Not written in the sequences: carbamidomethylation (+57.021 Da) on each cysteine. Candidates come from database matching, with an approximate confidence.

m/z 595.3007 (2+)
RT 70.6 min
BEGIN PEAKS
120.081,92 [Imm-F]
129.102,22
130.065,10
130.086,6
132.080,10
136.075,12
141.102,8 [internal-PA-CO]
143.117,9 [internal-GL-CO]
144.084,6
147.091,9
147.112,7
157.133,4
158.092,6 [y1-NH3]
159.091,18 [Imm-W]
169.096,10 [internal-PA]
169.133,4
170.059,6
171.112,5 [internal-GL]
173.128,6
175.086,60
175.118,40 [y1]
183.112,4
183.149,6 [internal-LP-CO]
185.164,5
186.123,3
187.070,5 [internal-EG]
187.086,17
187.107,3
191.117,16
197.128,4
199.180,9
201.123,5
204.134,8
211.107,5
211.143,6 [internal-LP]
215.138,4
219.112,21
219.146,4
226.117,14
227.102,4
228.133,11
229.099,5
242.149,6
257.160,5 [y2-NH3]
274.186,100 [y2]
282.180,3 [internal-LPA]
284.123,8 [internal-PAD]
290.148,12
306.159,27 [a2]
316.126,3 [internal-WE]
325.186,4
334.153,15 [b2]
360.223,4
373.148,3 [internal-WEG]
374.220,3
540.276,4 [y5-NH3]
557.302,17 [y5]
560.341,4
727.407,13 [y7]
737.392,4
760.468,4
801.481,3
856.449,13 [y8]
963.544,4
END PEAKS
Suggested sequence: FWEGLPADVR (98%)
Modified residues: none | Elemental formula: C56H80N14O15 | Calculated mass: 1188.5928 Da | Precursor error: -5.0 ppm | Intensity explained: 54% | Observed mass: 1188.587 Da

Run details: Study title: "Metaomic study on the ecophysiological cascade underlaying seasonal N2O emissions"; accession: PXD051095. Experimental condition: organism: wastewater treatment plant microbial community; extract: total protein, tryptic peptides. Digestion protease: trypsin. Mass spectrometer Q Exactive Plus, fragmentation HCD.